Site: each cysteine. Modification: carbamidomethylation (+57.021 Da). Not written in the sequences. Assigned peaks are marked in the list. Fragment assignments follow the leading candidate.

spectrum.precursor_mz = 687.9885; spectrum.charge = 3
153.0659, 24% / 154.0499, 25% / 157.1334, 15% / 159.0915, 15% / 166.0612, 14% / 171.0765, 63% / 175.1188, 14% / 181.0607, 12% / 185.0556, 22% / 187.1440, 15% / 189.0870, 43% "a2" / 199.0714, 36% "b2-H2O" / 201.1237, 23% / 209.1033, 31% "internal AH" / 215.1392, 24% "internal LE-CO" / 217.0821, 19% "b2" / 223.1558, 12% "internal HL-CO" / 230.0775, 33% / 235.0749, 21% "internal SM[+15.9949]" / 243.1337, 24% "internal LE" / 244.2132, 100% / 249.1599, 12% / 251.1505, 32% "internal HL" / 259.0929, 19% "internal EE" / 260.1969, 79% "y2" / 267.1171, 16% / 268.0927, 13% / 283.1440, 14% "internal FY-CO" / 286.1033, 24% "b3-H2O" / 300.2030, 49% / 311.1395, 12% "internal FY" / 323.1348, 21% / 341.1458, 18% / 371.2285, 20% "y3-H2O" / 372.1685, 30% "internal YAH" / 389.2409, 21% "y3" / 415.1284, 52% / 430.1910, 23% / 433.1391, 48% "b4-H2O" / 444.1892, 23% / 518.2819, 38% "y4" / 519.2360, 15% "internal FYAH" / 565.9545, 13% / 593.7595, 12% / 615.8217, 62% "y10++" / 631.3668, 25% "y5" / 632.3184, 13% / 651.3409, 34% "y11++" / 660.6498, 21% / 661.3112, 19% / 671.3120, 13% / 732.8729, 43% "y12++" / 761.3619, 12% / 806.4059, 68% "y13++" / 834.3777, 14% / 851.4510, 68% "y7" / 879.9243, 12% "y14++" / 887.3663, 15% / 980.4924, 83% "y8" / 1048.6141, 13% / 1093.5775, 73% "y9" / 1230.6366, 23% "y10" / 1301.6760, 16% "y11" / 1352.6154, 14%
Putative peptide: ESSM[+15.9949]FYAHLEGYIEEIK (confidence 0.99)
PTMs: oxidation on M4 | Elemental formula: C93H136N20O31S | Precursor mass error: +1.7 ppm | Share of listed intensity explained: 58% | Bonds covered: 13 of 16 | From protein: Uncharacterized protein (EHI_155250, C4LW78) | Protein positions: 77-93 | Organism: Entamoeba histolytica | Order taken from the database: E1-S2, G11-Y12, I16-K17

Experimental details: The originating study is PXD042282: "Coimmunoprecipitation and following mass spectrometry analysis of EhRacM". The specimen is from Entamoeba histolytica HM-1:IMSS. Experimental condition: strain: HM-1:IMSS; material: trophozoites; genotype: empty vector (pEhEx-HA mock); treatment: DSP crosslinking; medium: BIS medium; extract: anti-HA co-immunoprecipitation eluate. Proteolytic enzyme: trypsin. The instrument used was Orbitrap Fusion Lumos.